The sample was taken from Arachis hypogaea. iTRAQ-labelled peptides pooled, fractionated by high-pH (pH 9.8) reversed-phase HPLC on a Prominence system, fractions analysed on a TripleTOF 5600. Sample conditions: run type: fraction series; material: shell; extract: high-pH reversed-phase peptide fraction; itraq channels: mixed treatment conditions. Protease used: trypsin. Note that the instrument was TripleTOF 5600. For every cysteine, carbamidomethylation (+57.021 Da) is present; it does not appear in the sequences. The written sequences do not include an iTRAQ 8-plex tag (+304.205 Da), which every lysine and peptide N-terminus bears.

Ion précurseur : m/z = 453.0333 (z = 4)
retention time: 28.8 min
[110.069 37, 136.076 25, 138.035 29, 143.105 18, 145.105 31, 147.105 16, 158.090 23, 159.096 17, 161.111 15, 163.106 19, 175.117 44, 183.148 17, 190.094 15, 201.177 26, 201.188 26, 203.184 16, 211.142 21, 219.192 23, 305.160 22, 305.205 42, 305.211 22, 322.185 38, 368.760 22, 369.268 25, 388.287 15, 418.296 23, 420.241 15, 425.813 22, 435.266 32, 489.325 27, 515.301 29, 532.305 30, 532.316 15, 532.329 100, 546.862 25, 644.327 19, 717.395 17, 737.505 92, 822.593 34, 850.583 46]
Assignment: KLIEANPLFR (confident)
Mods: only the fixed ones
Calculated monoisotopic mass: 1808.1134 Da
Mass error: -5.1 ppm
Explained intensity: 42%
Cleavages seen: 7 of 9
Precursor neutral mass: 1808.104 Da
Peak labels: 158.09 = y1-NH3, 175.12 = y1, 183.15 = int(PL-CO), 211.14 = int(PL), 305.16 = y2-NH3, 305.21 = whole tag, 322.19 = y2, 435.27 = y3, 515.30 = y4-NH3, 532.32 = y4, 546.86 = b4++, 717.40 = y6, 737.51 = b1, 822.59 = a2, 850.58 = b2